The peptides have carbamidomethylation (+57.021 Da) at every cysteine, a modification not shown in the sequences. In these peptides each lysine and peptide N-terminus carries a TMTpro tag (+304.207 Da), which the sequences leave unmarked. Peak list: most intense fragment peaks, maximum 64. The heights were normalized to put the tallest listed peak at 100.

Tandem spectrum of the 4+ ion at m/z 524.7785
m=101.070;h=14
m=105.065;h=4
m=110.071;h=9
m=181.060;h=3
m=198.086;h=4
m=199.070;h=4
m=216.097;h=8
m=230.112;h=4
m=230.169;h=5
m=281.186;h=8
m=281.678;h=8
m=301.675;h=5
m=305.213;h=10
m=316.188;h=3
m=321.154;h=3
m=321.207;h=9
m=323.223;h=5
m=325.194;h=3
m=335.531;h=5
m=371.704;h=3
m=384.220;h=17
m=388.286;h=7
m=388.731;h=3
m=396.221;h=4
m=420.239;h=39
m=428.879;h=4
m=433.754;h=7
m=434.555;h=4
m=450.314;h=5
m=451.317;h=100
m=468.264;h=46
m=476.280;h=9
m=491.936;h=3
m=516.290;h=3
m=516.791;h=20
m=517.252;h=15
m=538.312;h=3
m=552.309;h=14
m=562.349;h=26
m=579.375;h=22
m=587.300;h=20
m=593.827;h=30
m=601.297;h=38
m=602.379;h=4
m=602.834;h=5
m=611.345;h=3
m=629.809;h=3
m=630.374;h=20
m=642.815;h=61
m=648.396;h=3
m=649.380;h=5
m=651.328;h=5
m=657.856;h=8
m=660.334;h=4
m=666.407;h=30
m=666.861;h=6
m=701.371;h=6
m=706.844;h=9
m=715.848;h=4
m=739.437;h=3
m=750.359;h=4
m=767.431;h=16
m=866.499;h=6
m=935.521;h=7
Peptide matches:
1. DPLHVS(+79.97)PATQSQK, secure, 99%
Formula: C76[13C]14H149N20[15N]4O30P; Calculated monoisotopic mass: 2095.0960 Da; Precursor mass error: -5.3 ppm; Matched intensity: 77%; Backbone bonds with an ion: 9 of 12
What each peak is:
m=101.070;h=14 <imm(Q)>
m=105.065;h=4 <unassigned>
m=110.071;h=9 <imm(H)>
m=181.060;h=3 <unassigned>
m=198.086;h=4 <int(QS-H2O)>
m=199.070;h=4 <unassigned>
m=216.097;h=8 <int(QS)>
m=230.112;h=4 <int(TQ)>
m=230.169;h=5 <unassigned>
m=281.186;h=8 <unassigned>
m=281.678;h=8 <y2-NH3++>
m=301.675;h=5 <unassigned>
m=305.213;h=10 <whole tag>
m=316.188;h=3 <unassigned>
m=321.154;h=3 <unassigned>
m=321.207;h=9 <unassigned>
m=323.223;h=5 <unassigned>
m=325.194;h=3 <y3-NH3++>
m=335.531;h=5 <unassigned>
m=371.704;h=3 <unassigned>
m=384.220;h=17 <b4++>
m=388.286;h=7 <unassigned>
m=388.731;h=3 <y4-H2O++>
m=396.221;h=4 <unassigned>
m=420.239;h=39 <b1>
m=428.879;h=4 <unassigned>
m=433.754;h=7 <b5++>
m=434.555;h=4 <unassigned>
m=450.314;h=5 <unassigned>
m=451.317;h=100 <y1>
m=468.264;h=46 <b6-H3PO4++>
m=476.280;h=9 <unassigned>
m=491.936;h=3 <unassigned>
m=516.290;h=3 <unassigned>
m=516.791;h=20 <b7-H3PO4++>
m=517.252;h=15 <b6++>
m=538.312;h=3 <unassigned>
m=552.309;h=14 <b8-H3PO4++>
m=562.349;h=26 <y2-NH3>
m=579.375;h=22 <y2>
m=587.300;h=20 <unassigned>
m=593.827;h=30 <unassigned>
m=601.297;h=38 <b8++>
m=602.379;h=4 <a3>
m=602.834;h=5 <b9-H3PO4++>
m=611.345;h=3 <unassigned>
m=629.809;h=3 <unassigned>
m=630.374;h=20 <b3>
m=642.815;h=61 <b9-H2O++>
m=648.396;h=3 <y3-H2O>
m=649.380;h=5 <y3-NH3>
m=651.328;h=5 <unassigned>
m=657.856;h=8 <unassigned>
m=660.334;h=4 <unassigned>
m=666.407;h=30 <y3>
m=666.861;h=6 <b10-H3PO4++>
m=701.371;h=6 <unassigned>
m=706.844;h=9 <b10-H2O++>
m=715.848;h=4 <b10++>
m=739.437;h=3 <a4>
m=750.359;h=4 <b11-H2O++>
m=767.431;h=16 <b4>
m=866.499;h=6 <b5>
m=935.521;h=7 <b6-H3PO4>

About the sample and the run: Sample details: fraction: 1. Protease for the digest: trypsin. MS2 fragmentation method: HCD.